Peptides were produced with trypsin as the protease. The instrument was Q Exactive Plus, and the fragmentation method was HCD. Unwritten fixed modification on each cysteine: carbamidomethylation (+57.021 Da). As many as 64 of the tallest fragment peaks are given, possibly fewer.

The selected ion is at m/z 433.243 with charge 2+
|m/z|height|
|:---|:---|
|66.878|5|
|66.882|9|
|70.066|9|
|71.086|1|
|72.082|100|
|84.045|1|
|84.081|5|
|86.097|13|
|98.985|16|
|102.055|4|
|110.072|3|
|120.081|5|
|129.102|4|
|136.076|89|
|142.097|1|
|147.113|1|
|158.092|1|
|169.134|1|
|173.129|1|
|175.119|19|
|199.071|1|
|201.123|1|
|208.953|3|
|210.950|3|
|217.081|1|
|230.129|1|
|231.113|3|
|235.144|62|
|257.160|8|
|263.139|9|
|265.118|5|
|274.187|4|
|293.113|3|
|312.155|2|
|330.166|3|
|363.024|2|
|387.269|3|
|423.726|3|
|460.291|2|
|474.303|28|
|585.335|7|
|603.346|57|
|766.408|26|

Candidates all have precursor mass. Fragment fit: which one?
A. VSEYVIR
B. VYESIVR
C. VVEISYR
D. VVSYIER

Answer B: VYESIVR. How many b and y ions match? 3 for A, 7 for B, 2 for C and 2 for D.

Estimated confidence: almost certain
Fragment matches: 72.082 [immonium V], 84.045 [immonium E-H2O], 86.097 [immonium L/I], 102.055 [immonium E], 136.076 [immonium Y], 158.092 [y(1)-NH3], 173.129 [internal-SI-CO], 175.119 [y(1)], 199.071 [internal-ES-H2O], 201.123 [internal-SI], 217.081 [internal-ES], 235.144 [a(2)], 257.160 [y(2)-NH3], 263.139 [b(2)], 265.118 [internal-YE-CO], 274.187 [y(2)], 293.113 [internal-YE], 312.155 [internal-ESI-H2O], 330.166 [internal-ESI], 387.269 [y(3)], 474.303 [y(4)], 585.335 [y(5)-H2O], 603.346 [y(5)], 766.408 [y(6)]